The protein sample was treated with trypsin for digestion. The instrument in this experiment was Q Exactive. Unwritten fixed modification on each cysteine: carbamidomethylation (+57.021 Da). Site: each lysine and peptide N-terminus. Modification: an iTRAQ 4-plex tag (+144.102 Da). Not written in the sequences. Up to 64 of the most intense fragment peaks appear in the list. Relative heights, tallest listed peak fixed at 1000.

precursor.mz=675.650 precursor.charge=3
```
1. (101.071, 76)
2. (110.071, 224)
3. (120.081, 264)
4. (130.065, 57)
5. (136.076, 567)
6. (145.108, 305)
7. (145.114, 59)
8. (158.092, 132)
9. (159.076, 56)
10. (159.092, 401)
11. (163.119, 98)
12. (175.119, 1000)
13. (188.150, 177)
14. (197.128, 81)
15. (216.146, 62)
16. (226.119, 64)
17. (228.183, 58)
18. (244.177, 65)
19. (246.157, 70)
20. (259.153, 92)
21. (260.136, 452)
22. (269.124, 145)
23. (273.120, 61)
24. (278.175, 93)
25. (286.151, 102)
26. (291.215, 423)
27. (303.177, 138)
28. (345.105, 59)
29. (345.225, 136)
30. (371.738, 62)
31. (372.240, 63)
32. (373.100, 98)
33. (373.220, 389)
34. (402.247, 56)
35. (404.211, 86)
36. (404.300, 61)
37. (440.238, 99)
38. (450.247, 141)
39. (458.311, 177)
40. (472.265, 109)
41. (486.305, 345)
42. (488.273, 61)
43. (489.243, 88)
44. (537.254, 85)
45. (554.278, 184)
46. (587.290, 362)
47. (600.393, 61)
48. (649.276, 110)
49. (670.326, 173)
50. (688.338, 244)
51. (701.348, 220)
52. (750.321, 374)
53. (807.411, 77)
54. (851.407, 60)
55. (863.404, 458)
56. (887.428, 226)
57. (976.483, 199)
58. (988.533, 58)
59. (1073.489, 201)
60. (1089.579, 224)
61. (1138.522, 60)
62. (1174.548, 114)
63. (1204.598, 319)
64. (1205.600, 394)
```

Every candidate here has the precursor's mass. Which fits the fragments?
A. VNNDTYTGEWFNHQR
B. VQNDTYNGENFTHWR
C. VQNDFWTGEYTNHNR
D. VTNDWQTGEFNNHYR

It's A: VNNDTYTGEWFNHQR. For the b and y ions, the match counts are 15 for A, 3 for B, 3 for C and 3 for D.

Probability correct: 99%
Fragment assignments: 101.07 is immonium Q, 110.07 is immonium H, 120.08 is immonium F, 136.08 is immonium Y, 145.11 is cleaved tag, 158.09 is y1-NH3, 159.08 is internal-TG, 159.09 is immonium W, 175.12 is y1, 244.18 is b1, 286.15 is y2-NH3, 303.18 is y2, 440.24 is y3, 472.27 is b3, 537.25 is y8++, 554.28 is y4, 587.29 is b4, 670.33 is b5-H2O, 688.34 is b5, 701.35 is y5, 851.41 is b6, 887.43 is y6, 1073.49 is y8, 1138.52 is b9, 1174.55 is y9